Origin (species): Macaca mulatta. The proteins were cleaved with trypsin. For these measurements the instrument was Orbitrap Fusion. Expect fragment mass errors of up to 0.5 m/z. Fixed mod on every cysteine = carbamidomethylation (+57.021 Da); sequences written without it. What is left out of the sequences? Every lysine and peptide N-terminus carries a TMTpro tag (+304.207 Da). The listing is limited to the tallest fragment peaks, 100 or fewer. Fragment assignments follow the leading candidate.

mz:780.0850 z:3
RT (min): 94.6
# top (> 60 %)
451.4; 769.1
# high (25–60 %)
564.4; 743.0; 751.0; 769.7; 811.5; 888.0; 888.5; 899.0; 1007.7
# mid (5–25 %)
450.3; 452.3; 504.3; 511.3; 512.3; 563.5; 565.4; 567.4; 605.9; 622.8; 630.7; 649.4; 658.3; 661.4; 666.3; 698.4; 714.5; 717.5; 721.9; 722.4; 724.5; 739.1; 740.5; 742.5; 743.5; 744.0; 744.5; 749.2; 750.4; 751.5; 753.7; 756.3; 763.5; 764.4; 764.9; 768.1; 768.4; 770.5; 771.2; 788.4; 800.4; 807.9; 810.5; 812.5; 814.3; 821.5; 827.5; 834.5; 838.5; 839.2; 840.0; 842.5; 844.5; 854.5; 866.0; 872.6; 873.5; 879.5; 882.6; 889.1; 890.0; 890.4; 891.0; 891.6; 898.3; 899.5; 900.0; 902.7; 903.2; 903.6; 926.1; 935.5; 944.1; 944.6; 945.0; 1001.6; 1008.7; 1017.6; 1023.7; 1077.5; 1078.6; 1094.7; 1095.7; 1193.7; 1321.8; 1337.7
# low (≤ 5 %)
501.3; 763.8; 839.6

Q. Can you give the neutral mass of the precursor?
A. Subtract 1.00728 from the m/z and multiply the result by 3: 2337.233 Da.

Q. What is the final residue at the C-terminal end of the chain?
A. That is lysine (K).

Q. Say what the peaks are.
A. 451.4 y1, 564.4 y2, 724.5 y3, 838.5 y4, 1001.6 y5, 501.3 y5++, 622.8 y7++, 756.3 y10++, 567.4 b2, 714.5 b3, 827.5 b4, 1023.7 b6, 1094.7 b7, 1337.7 b9, 751.0 b10++, 807.9 b11++, 888.0 b12++, 944.6 b13++, 821.5 y4-NH3, 452.3 y1 isotope, 565.4 y2 isotope, 1095.7 b7 isotope

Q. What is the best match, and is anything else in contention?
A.
  YVM(ox)LPVADQYNCIK, 0.99

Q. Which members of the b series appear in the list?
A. b2, b3, b4, b6, b7, b9, b10, b11, b12 and b13.

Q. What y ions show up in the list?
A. y1, y2, y3, y4, y5, y7 and y10.